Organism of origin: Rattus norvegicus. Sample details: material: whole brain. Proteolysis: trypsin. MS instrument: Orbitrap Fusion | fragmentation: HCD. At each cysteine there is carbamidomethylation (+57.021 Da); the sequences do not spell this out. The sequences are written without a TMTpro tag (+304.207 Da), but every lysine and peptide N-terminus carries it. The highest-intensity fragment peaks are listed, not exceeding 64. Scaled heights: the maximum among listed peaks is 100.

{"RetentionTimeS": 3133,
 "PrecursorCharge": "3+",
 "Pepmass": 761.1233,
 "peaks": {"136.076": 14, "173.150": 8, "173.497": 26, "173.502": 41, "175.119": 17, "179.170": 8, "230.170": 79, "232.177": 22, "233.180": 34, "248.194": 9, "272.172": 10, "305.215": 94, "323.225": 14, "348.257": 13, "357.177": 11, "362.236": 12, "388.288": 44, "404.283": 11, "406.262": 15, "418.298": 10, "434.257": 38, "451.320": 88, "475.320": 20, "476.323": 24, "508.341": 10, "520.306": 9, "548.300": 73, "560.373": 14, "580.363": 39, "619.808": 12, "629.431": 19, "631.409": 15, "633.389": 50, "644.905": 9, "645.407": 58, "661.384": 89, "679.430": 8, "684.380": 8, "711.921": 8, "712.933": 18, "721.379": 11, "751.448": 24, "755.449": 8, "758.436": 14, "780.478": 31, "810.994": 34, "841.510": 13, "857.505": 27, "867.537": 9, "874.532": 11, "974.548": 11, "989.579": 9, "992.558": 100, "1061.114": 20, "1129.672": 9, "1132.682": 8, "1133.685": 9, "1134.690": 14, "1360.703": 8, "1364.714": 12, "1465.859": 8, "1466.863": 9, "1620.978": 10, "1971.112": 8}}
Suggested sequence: ENLPVKPDTVEK
How sure: 99%
PTMs: only the fixed ones
Chemical formula: C84[13C]21H176N18[15N]6O30
Explained intensity: 58%
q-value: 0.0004
Measured neutral mass: 2280.348 Da
Residues the ladder does not order: P7-D8
Fragment ions: 451.320 is y1 +K, 580.363 is y2 +E, 679.430 is y3 +V, 780.478 is y4 +T, 992.558 is y6 +PD, 712.933 is y7++ +K, 1620.978 is y9 +PV, 810.994 is y9++, 867.537 is y10++ +L, 434.257 is b1 +E, 548.300 is b2 +N, 661.384 is b3 +L, 758.436 is b4 +P, 857.505 is b5 +V, 645.407 is b6++ +K, 751.448 is b8++ +PD, 974.548 is y6-H2O, 406.262 is a1, 520.306 is a2, 633.389 is a3, 755.449 is p-NH3+++, 629.431 is int(PVK), 841.510 is int(PVKPD), 305.215 is intact tag